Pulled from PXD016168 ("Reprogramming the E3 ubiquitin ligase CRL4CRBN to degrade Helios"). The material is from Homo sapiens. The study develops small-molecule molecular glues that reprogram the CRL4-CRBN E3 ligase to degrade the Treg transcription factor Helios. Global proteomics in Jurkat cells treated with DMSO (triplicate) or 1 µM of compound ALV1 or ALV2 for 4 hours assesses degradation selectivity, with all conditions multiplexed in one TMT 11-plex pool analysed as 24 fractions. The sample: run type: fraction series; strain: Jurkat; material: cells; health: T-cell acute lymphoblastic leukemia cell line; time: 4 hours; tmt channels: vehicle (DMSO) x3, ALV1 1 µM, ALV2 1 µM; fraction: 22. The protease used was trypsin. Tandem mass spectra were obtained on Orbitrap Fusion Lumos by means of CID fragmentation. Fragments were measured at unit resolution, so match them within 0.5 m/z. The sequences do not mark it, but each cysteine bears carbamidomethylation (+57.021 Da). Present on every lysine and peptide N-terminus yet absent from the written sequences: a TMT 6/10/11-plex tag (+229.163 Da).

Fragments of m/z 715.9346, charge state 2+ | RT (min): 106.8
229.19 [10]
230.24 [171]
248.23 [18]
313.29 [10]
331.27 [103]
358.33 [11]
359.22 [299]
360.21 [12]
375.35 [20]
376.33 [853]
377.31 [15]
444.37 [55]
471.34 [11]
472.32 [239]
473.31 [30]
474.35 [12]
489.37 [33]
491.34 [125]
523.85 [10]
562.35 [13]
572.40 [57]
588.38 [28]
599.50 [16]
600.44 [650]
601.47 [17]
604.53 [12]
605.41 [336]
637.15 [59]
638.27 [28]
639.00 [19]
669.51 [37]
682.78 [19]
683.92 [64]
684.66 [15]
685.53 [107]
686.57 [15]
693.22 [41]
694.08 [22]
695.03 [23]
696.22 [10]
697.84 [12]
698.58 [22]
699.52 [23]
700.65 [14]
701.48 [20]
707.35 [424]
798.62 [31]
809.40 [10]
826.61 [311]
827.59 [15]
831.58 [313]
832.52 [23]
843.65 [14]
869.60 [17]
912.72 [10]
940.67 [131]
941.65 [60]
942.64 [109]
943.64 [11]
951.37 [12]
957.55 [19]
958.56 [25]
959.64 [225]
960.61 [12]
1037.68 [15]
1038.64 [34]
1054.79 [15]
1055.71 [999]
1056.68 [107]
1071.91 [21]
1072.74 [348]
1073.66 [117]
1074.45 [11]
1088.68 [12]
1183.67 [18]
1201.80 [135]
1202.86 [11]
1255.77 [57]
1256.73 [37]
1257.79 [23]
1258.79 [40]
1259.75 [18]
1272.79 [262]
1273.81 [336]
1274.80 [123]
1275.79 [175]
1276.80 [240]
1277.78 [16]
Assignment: ELQLLNDK [firm, 99%]
Elemental formula: C58[13C]8H113N13[15N]2O19; Monoisotopic mass: 1429.8546 Da; Mass error: +0.0 ppm; Intensity explained: 71%; Protein: Centromere protein F (CENPF, P49454); Observed mass: 1429.855 Da
Fragment ions:
  331.27 a1+
  359.22 b1+
  360.21 b1+ isotope
  376.33 y1+
  377.31 y1+ isotope
  444.37 a2+
  472.32 b2+
  491.34 y2+
  572.40 a3+
  588.38 y3-NH3+
  600.44 b3+
  601.47 b3+ isotope
  605.41 y3+
  685.53 a4+
  707.35 p-H2O++
  798.62 a5+
  826.61 b5+
  827.59 b5+ isotope
  831.58 y5+
  832.52 y5+ isotope
  940.67 b6+
  942.64 y6-NH3+
  943.64 y6-NH3+ isotope
  959.64 y6+
  960.61 y6+ isotope
  1038.64 b7-NH3+
  1055.71 b7+
  1056.68 b7+ isotope
  1072.74 y7+
  1073.66 y7+ isotope